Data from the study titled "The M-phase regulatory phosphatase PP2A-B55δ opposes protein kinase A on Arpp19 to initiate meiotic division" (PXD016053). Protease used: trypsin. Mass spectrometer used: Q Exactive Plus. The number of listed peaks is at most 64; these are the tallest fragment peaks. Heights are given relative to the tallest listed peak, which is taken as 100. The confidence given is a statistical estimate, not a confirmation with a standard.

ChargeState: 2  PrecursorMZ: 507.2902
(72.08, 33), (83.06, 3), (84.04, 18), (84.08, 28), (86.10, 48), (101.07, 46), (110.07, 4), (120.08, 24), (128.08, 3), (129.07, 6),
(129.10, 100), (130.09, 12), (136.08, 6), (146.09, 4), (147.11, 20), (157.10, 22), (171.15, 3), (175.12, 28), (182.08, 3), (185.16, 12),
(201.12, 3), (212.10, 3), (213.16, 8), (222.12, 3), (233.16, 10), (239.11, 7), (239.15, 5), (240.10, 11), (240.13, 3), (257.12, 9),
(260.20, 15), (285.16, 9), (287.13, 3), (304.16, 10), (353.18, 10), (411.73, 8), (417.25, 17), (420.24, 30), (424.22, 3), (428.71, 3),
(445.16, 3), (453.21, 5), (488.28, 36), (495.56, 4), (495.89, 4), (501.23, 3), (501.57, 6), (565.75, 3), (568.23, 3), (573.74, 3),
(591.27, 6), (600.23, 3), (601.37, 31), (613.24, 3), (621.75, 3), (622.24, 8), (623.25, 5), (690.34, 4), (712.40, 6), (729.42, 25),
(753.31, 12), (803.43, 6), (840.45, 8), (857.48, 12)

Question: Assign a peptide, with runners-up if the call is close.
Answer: GVQQLALER (near certain, 99%)

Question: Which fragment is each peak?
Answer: {"72.08": "V immonium", "84.04": "E-H2O immonium", "86.10": "L/I immonium", "101.07": "Q immonium", "129.10": "a2", "157.10": "b2", "175.12": "y1", "257.12": "int QQ", "285.16": "b3", "287.13": "y2-NH3", "304.16": "y2", "417.25": "y3", "420.24": "y7-H2O^2", "488.28": "y4", "601.37": "y5", "712.40": "y6-NH3", "729.42": "y6", "840.45": "y7-NH3", "857.48": "y7"}

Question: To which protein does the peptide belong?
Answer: L-fucose kinase (fcsk.L, A9UMM9), residues 655 to 663; it is shared, with other genes numbering 1.

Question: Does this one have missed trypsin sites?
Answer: The peptide contains none.

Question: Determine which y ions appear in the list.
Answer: y1, y2, y3, y4, y5, y6 and y7.

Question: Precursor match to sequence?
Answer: We calculate m/z 507.2905, so the error is -0.7 ppm.